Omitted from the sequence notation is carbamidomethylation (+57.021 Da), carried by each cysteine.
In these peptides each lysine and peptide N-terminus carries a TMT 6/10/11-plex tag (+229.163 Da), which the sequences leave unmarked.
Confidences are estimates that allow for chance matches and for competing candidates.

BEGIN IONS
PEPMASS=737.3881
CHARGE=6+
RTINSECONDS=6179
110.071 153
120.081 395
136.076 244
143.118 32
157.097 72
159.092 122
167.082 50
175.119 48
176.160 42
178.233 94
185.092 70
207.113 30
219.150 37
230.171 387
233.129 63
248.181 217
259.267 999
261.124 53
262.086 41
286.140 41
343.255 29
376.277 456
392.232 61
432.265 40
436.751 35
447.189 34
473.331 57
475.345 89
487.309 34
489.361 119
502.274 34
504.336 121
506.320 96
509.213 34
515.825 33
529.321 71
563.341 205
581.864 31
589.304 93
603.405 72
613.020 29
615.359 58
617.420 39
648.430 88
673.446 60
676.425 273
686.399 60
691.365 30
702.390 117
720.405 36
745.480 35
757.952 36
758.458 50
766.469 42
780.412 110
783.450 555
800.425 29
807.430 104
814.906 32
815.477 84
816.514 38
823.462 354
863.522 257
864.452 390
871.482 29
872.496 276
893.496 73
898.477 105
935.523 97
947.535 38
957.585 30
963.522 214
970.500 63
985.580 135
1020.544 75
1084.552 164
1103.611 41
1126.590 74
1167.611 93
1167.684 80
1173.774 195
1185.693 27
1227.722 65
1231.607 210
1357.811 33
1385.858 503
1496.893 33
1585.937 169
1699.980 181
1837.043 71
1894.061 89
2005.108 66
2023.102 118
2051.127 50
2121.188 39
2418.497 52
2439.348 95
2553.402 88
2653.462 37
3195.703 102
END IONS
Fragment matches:
110.071 → immonium H
120.081 → immonium F
136.076 → immonium Y
230.171 → intact tag
286.140 → int. DGI
376.277 → y1
447.189 → int. PSFD
489.361 → y2
506.320 → b2
529.321 → y10^3
563.341 → b3
613.020 → y12^3
617.420 → y3
648.430 → a4
676.425 → b4
745.480 → y4
757.952 → y9^2
758.458 → y9^2 M+1
816.514 → y5
823.462 → b5
947.535 → y13^2
970.500 → b6
1020.544 → b7-CH4SO
1167.611 → b8-CH4SO
1173.774 → y6
1231.607 → b8
1385.858 → y8
1496.893 → y9-H2O
1585.937 → y10
1699.980 → y11
1837.043 → y12
1894.061 → y13
2005.108 → y14-H2O
2023.102 → y14
2439.348 → y18
Candidate: YIGIM[Oxidation]M[Oxidation]NFFGVPSFDGIFVEGHNAEPDKAQQIK
Chance of being right: 98%
PTMs: oxidation on M5 and oxidation on M6
Elemental formula: C194[13C]12H311N44[15N]3O56S2
Precursor mass error: +3.7 ppm
Matched intensity: 44%
Taxon: Bacillus subtilis
Measured neutral mass: 4418.285 Da
Residues the ladder does not order: Y1-I2, N7-F8, F9-D15, G16-V19, P26-D27

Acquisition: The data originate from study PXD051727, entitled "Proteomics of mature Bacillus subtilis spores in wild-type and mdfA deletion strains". The sample is from Bacillus subtilis PY79. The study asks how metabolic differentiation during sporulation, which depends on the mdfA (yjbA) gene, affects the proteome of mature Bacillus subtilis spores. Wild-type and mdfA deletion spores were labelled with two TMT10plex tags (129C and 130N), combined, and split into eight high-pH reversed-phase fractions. Sample details: strain: PY79; material: mature spores; extract: high pH reversed-phase peptide fraction; fraction: 6. Digested with trypsin. The instrument used was Orbitrap Fusion.